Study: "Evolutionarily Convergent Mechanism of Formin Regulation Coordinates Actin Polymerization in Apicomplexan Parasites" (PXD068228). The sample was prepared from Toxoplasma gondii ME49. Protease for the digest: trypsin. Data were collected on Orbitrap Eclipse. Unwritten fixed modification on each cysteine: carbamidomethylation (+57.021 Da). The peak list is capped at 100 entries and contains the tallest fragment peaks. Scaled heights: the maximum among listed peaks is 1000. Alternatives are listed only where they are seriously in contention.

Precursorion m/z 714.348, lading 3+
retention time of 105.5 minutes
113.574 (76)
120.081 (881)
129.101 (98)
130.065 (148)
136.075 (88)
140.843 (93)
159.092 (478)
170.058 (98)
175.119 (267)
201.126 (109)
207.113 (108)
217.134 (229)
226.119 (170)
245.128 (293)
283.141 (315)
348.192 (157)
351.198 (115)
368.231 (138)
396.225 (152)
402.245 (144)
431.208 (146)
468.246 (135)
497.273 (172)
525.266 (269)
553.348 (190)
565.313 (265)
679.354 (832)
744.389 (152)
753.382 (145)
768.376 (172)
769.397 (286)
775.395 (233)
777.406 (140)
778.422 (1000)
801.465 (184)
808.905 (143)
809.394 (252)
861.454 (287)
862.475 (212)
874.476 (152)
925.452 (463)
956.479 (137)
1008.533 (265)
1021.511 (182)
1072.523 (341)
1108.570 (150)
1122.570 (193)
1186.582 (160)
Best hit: GPQLEPFWNFM(ox)VNYNLR
Assignment confidence: firm
Also possible: none in contention
Monoisotopic mass: 2140.0200 Da | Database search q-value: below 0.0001 | Organism: Toxoplasma gondii | Neutral mass: 2140.022 Da | Order taken from the database: G1-Q3, P6-F7, N15-L16
Identified fragments: 120.081 F immonium | 136.075 Y immonium | 159.092 W immonium | 175.119 y1 | 217.134 internal PF-CO | 226.119 internal PQ | 245.128 internal PF | 283.141 b3 | 368.231 a4 | 396.225 b4 | 402.245 y3 | 431.208 internal PFW | 468.246 internal PQLE | 497.273 a5 | 525.266 b5 | 565.313 y4 | 679.354 y5 | 769.397 b7 | 778.422 y6 | 861.454 y7-CH4SO | 925.452 y7 | 1008.533 y8-CH4SO | 1072.523 y8 | 1122.570 y9-CH4SO | 1186.582 y9